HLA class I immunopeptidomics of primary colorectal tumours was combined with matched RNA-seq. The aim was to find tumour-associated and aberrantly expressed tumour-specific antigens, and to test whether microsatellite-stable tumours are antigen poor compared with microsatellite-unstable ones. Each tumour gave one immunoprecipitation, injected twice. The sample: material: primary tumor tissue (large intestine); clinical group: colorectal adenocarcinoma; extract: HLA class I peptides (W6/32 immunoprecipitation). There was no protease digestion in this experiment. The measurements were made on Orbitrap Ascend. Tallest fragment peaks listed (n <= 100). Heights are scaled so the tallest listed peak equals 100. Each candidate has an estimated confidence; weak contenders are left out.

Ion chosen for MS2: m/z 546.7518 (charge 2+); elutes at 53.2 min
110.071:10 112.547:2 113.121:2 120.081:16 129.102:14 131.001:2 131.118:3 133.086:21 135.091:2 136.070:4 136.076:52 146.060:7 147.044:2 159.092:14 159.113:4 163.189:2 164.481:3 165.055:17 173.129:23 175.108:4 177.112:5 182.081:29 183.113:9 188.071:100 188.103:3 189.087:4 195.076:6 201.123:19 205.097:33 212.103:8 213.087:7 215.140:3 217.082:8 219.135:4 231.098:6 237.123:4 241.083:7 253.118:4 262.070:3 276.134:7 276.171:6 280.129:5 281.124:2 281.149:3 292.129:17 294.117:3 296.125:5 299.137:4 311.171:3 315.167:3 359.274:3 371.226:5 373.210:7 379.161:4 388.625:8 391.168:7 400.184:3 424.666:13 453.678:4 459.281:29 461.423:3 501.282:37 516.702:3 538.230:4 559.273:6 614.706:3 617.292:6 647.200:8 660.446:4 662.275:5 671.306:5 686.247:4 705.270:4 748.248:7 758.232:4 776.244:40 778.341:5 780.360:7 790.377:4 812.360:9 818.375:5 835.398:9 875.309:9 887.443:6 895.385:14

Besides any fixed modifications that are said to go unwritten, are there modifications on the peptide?
No modification to report.

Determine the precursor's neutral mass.
1091.489 Da, i.e. (m/z − 1.00728) × 2.

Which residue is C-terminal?
Tryptophan [W].

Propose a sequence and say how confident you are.
TVNPNSTSSW
Confidence: 99%

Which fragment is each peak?
y1+ (205.097); a2+ (173.129); b2+ (201.123); y2+ (292.129); imm W (159.092); b2-H2O+ (183.113); y7+ (778.341); y3+ (379.161); b3+ (315.167)

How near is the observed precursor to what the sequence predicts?
Referenced to the computed m/z of 546.7515, the error is +0.6 ppm.

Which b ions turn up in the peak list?
b2 and b3.

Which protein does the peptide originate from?
Mitogen-activated protein kinase kinase kinase kinase 3 (MAP4K3, Q8IVH8), residues 756 to 765.

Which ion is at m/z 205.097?
m/z 205.097: y1+, the last residue (W), charge 1+.